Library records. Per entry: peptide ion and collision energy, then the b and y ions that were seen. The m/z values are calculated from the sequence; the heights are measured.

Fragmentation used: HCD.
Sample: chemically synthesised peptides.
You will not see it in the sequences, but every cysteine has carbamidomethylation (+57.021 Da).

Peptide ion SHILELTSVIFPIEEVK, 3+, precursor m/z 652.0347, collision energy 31
(147.113, 40) y1
(225.098, 110) b2
(246.181, 70) y2
(338.182, 130) b3
(347.200, 30) b6^2+
(357.705, 250) y6^2+
(375.224, 50) y3
(397.724, 20) b7^2+
(431.239, 120) y7^2+
(441.240, 30) b8^2+
(451.266, 80) b4
(504.266, 160) y4
(580.309, 320) b5
(617.350, 80) y5
(693.393, 290) b6
(714.403, 1000) y6
(794.441, 100) b7
(861.472, 680) y7
(881.473, 120) b8
(974.556, 330) y8
(980.541, 110) b9
(1073.624, 40) y9
(1093.625, 70) b10
(1160.656, 40) y10

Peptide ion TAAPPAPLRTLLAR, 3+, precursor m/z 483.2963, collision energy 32
(173.092, 330) b2
(175.119, 50) y1
(244.129, 70) b3
(470.309, 70) y8^2+
(505.827, 60) y9^2+
(554.353, 970) y10^2+
(573.372, 10) y5
(602.880, 1000) y11^2+
(638.398, 490) y12^2+
(673.917, 70) y13^2+

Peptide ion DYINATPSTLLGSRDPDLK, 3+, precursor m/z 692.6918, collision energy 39
(147.113, 710) y1
(260.197, 1000) y2
(279.098, 940) b2
(375.224, 70) y3
(392.182, 90) b3
(472.277, 850) y4
(651.357, 90) y12^2+
(699.883, 380) y13^2+
(743.405, 130) y6
(750.407, 100) y14^2+
(830.437, 210) y7
(887.458, 590) y8
(1000.542, 440) y9
(1113.626, 200) y10
(1214.674, 170) y11
(1301.706, 140) y12
(1398.759, 310) y13

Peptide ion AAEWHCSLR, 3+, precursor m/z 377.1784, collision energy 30
(143.081, 180) b2
(175.119, 160) y1
(288.203, 40) y2
(336.666, 840) y5^2+
(375.235, 220) y3
(429.706, 270) y6^2+
(494.227, 80) y7^2+
(529.745, 210) y8^2+
(535.266, 1000) y4
(672.325, 680) y5
(858.404, 190) y6

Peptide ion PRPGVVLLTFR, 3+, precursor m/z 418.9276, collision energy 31
(175.119, 170) y1
(254.161, 200) b2
(268.663, 30) y4^2+
(303.690, 100) b6^2+
(322.187, 120) y2
(360.232, 80) b7^2+
(408.235, 160) b4
(423.235, 790) y3
(507.304, 960) b5
(536.319, 1000) y4
(606.372, 800) b6
(649.403, 610) y5
(719.456, 290) b7
(748.472, 80) y6

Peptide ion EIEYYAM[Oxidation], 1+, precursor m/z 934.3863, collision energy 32
(166.053, 980) y1
(237.090, 1000) y2
(243.134, 530) b2
(372.177, 780) b3
(400.154, 360) y3
(535.240, 140) b4
(563.217, 40) y4

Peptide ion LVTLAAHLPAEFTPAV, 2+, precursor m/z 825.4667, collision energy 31
(213.160, 490) b2
(286.176, 530) y3
(314.207, 750) b3
(427.292, 210) b4
(498.329, 390) b5
(569.366, 1000) b6
(1081.568, 610) y10
(1152.605, 590) y11
(1223.642, 380) y12
(1336.726, 80) y13
(1437.774, 80) y14

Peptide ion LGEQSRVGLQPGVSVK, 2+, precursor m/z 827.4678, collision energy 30
(147.113, 250) y1
(333.213, 375) y3
(586.356, 750) y6
(940.521, 125) b9
(1068.580, 1000) b10
(1321.722, 250) b13

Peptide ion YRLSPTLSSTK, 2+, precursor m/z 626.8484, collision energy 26
(147.113, 901) y1
(248.160, 789) y2
(320.172, 282) b2
(335.193, 549) y3
(359.698, 70) b6^2+
(416.240, 225) b7^2+
(422.225, 761) y4
(433.256, 113) b3
(459.756, 253) b8^2+
(503.272, 99) b9^2+
(520.288, 239) b4
(535.309, 183) y5
(718.388, 465) b6
(733.409, 352) y7
(820.441, 183) y8
(831.472, 789) b7
(918.504, 718) b8
(933.525, 563) y9
(1005.536, 803) b9
(1106.584, 1000) b10

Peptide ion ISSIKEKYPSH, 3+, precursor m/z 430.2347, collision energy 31
(156.077, 1000) y1
(201.123, 80) b2
(243.109, 70) y2
(340.162, 230) y3
(444.732, 150) y7^2+
(501.274, 70) y8^2+
(503.225, 80) y4
(544.790, 160) y9^2+
(567.314, 10) b10^2+
(588.306, 560) y10^2+
(631.320, 70) y5
(760.362, 100) y6
(888.457, 90) y7

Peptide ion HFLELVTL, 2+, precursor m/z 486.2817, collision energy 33
(132.102, 1000) y1
(233.150, 940) y2
(285.135, 450) b2
(398.219, 180) b3
(420.734, 80) b7^2+
(527.261, 690) b4
(640.345, 930) b5
(739.414, 420) b6
(840.461, 40) b7

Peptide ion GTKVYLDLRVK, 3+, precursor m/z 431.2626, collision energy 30
(147.113, 170) y1
(159.076, 80) b2
(246.181, 30) y2
(258.187, 1000) y4^2+
(287.171, 70) b3
(315.700, 70) y5^2+
(372.242, 80) y6^2+
(386.240, 230) b4
(402.282, 140) y3
(453.774, 190) y7^2+
(503.308, 270) y8^2+
(515.366, 380) y4
(523.803, 40) b9^2+
(549.303, 270) b5
(567.356, 230) y9^2+
(573.338, 30) b10^2+
(630.393, 630) y5
(662.387, 40) b6
(743.477, 260) y6
(777.414, 100) b7
(906.541, 140) y7
(1005.609, 50) y8